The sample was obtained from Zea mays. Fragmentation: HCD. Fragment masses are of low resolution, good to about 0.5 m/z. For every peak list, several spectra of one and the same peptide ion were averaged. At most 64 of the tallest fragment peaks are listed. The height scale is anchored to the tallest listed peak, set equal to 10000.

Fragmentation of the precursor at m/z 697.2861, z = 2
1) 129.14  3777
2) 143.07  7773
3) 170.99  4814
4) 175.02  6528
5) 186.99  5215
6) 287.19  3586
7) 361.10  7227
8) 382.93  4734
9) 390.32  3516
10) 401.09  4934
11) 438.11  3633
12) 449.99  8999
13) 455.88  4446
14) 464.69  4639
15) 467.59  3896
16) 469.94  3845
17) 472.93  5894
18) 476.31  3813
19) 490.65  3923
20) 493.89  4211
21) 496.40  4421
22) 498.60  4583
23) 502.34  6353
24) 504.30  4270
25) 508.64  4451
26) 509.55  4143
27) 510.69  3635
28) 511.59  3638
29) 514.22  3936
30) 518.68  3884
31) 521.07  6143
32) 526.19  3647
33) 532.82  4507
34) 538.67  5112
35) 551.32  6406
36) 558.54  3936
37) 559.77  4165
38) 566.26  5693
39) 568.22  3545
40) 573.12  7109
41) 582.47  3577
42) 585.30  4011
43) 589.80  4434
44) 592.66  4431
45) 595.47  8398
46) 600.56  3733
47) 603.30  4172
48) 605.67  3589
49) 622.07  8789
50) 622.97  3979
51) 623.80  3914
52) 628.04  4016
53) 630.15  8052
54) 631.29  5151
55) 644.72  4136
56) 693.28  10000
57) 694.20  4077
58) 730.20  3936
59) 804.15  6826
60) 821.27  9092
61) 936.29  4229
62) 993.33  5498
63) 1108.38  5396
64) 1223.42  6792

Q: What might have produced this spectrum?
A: VADDGDQAATC[Carbamidomethyl]DR [0.99]

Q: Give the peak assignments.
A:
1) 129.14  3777 ?
2) 143.07  7773 a2
3) 170.99  4814 b2
4) 175.02  6528 y1
5) 186.99  5215 ?
6) 287.19  3586 ?
7) 361.10  7227 ?
8) 382.93  4734 ?
9) 390.32  3516 ?
10) 401.09  4934 b4
11) 438.11  3633 ?
12) 449.99  8999 y3
13) 455.88  4446 ?
14) 464.69  4639 ?
15) 467.59  3896 ?
16) 469.94  3845 ?
17) 472.93  5894 ?
18) 476.31  3813 ?
19) 490.65  3923 ?
20) 493.89  4211 ?
21) 496.40  4421 ?
22) 498.60  4583 ?
23) 502.34  6353 ?
24) 504.30  4270 ?
25) 508.64  4451 ?
26) 509.55  4143 ?
27) 510.69  3635 ?
28) 511.59  3638 ?
29) 514.22  3936 ?
30) 518.68  3884 ?
31) 521.07  6143 ?
32) 526.19  3647 ?
33) 532.82  4507 ?
34) 538.67  5112 ?
35) 551.32  6406 ?
36) 558.54  3936 ?
37) 559.77  4165 ?
38) 566.26  5693 ?
39) 568.22  3545 ?
40) 573.12  7109 b6
41) 582.47  3577 ?
42) 585.30  4011 ?
43) 589.80  4434 ?
44) 592.66  4431 ?
45) 595.47  8398 ?
46) 600.56  3733 ?
47) 603.30  4172 ?
48) 605.67  3589 ?
49) 622.07  8789 y5
50) 622.97  3979 y5 iso1
51) 623.80  3914 ?
52) 628.04  4016 ?
53) 630.15  8052 ?
54) 631.29  5151 ?
55) 644.72  4136 ?
56) 693.28  10000 y6
57) 694.20  4077 y6 iso1
58) 730.20  3936 ?
59) 804.15  6826 ?
60) 821.27  9092 y7
61) 936.29  4229 y8
62) 993.33  5498 y9
63) 1108.38  5396 y10
64) 1223.42  6792 y11

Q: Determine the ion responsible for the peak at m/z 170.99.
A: Assignment for m/z 170.99: b2, i.e. the first 2 residues (VA), charge 1+.